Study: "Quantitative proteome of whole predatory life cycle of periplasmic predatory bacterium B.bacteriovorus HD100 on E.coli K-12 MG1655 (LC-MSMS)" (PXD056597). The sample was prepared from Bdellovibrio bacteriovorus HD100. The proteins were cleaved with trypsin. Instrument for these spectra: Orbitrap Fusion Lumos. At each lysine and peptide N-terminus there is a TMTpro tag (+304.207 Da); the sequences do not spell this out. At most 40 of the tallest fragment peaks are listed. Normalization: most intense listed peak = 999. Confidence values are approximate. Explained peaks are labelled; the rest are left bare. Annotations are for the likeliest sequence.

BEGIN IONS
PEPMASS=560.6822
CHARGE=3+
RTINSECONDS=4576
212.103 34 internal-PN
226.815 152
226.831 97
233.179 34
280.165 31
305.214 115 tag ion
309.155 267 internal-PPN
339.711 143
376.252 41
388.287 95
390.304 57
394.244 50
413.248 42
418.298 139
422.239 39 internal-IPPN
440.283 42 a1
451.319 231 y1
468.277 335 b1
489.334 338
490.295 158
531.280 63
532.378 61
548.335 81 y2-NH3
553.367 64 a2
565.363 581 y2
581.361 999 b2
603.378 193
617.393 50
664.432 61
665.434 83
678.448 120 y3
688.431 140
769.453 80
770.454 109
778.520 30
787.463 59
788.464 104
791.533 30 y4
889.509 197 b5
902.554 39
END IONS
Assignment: YIPPNLLNK, 99%
Molecular formula: C67[13C]14H132N14[15N]4O19 | Monoisotopic mass: 1679.0267 Da | From protein: TIGR03545 family protein (Bd2946, Q6MJ40) | Order taken from the database: P3-N5